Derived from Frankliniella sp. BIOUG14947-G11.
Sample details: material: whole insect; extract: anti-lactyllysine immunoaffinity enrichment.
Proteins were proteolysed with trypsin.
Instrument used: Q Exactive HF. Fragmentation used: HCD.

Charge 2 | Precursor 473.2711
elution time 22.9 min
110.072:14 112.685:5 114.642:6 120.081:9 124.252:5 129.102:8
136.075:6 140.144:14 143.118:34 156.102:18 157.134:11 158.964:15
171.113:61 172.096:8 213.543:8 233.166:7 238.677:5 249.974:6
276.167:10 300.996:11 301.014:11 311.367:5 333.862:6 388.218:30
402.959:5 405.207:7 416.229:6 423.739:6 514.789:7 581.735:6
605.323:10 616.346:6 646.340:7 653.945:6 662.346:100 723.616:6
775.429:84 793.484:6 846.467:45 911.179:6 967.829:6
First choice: VALGK[Lactyl]ETR - 90%
Modifications: lactylation on K5; Formula: C40H72N12O14; Share of listed intensity explained: 61%; Backbone bonds with an ion: 6 of 7; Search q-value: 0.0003
Peak assignments:
143.12 → a2
171.11 → b2
276.17 → y2
388.22 → y6++
405.21 → y3
423.74 → y7++
605.32 → y4
662.35 → y5
775.43 → y6
846.47 → y7